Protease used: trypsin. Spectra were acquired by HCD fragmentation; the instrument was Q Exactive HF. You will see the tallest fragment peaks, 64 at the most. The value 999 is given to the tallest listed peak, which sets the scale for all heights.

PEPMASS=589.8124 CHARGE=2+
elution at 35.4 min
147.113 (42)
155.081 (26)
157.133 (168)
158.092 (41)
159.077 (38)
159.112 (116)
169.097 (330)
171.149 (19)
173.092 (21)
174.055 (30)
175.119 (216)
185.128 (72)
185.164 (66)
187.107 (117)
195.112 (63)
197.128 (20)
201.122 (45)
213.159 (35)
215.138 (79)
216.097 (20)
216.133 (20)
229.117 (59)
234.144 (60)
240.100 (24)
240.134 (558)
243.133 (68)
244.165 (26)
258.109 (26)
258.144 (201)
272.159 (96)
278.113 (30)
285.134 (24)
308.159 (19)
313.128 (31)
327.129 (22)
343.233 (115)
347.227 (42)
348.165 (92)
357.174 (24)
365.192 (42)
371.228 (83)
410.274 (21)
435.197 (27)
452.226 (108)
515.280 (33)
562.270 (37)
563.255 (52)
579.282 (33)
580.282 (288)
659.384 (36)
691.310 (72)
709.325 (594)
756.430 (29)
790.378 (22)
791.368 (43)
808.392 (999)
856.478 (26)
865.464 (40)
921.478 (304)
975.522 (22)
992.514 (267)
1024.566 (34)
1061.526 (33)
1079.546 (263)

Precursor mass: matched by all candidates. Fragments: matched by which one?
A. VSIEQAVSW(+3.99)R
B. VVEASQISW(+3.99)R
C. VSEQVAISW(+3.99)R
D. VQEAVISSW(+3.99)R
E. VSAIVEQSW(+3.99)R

E
Matched ions (b and y): 6 for A, 4 for B, 6 for C, 5 for D and 12 for E.

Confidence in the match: fairly high
Fragment assignments: 157.133 (AI-CO internal) | 158.092 (y1-NH3) | 159.077 (SA internal) | 159.112 (a2) | 169.097 (b2-H2O) | 175.119 (y1) | 185.128 (AI internal) | 185.164 (IV-CO internal) | 187.107 (b2) | 201.122 (VE-CO internal) | 213.159 (IV internal) | 216.097 (QS internal) | 229.117 (VE internal) | 240.100 (EQ-H2O internal) | 240.134 (b3-H2O) | 258.109 (EQ internal) | 258.144 (b3) | 272.159 (SAI internal) | 278.113 (SW(+3.99) internal) | 343.233 (a4) | 348.165 (y2-NH3) | 357.174 (VEQ internal) | 365.192 (y2) | 371.228 (b4) | 435.197 (y3-NH3) | 452.226 (y3) | 562.270 (y4-H2O) | 563.255 (y4-NH3) | 580.282 (y4) | 691.310 (y5-H2O) | 709.325 (y5) | 790.378 (y6-H2O) | 791.368 (y6-NH3) | 808.392 (y6) | 921.478 (y7) | 992.514 (y8) | 1061.526 (y9-H2O) | 1079.546 (y9)